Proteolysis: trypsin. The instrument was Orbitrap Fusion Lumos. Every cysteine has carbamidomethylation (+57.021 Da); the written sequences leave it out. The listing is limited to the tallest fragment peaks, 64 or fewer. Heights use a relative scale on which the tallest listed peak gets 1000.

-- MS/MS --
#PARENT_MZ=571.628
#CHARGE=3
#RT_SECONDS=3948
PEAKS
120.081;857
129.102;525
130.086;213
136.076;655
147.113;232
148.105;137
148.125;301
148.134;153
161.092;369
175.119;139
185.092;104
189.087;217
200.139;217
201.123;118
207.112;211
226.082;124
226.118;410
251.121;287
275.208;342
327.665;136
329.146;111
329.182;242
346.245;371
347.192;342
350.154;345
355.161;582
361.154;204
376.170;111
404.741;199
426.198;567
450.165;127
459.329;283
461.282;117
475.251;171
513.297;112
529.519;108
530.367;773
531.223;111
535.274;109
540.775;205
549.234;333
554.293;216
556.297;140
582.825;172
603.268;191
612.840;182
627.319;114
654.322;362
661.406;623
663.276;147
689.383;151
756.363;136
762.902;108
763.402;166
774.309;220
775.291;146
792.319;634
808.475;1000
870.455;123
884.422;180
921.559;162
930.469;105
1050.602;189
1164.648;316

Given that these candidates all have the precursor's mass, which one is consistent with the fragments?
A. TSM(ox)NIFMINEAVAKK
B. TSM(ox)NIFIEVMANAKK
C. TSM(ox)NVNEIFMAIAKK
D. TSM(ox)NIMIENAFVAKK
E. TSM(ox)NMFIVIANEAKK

Which one? C, TSM(ox)NVNEIFMAIAKK. Matched ions (b and y): 7 for A, 7 for B, 20 for C, 7 for D and 7 for E.

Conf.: 0.99
Ion assignments: [(120.081, "immonium F"), (129.102, "y1-H2O"), (130.086, "y1-NH3"), (147.113, "y1"), (161.092, "a2"), (189.087, "b2"), (200.139, "int. AK"), (275.208, "y2"), (346.245, "y3"), (350.154, "int. FMA"), (361.154, "int. M(ox)NV"), (404.741, "y7 2+"), (450.165, "b4"), (459.329, "y4"), (461.282, "y8 2+"), (530.367, "y5"), (531.223, "b5-H2O"), (549.234, "b5"), (582.825, "y10 2+"), (661.406, "y6"), (663.276, "b6"), (689.383, "y12 2+"), (762.902, "y13 2+"), (763.402, "y13 2+ M+1"), (774.309, "b7-H2O"), (775.291, "b7-NH3"), (792.319, "b7"), (808.475, "y7"), (921.559, "y8"), (1050.602, "y9"), (1164.648, "y10")]